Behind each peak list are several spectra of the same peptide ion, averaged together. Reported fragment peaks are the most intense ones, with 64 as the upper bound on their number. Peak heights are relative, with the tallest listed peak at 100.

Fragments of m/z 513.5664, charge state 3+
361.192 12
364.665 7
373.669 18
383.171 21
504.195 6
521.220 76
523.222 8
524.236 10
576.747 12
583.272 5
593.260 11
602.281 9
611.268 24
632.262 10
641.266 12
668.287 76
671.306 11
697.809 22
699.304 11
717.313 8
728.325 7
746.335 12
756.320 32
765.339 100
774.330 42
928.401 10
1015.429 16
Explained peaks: [(361.19, "y2 +WR"), (521.22, "y3 +C(+57.02)"), (668.29, "y4 +F"), (765.34, "y5 +P"), (383.17, "y5 2+"), (928.40, "y6 +Y"), (1015.43, "y7 +S"), (576.75, "y8 2+ +H"), (641.27, "y9 2+ +E"), (697.81, "y10 2+ +I"), (524.24, "b5"), (611.27, "b6 +S"), (774.33, "b7 +Y"), (504.20, "y3-NH3"), (632.26, "y9-H2O 2+"), (593.26, "b6-H2O"), (756.32, "b7-H2O"), (583.27, "a6"), (746.34, "a7")]
Peptide call: GSIEHSYPFC(+57.02)WR (99%)
Modified residues: carbamidomethylation on C10
Chemical formula: C70H95N19O19S
Bond coverage: 9 of 11
Residues the ladder does not order: G1-S2, W11-R12

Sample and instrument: The sample under study is from Zea mays. Ion dissociation was performed by CID.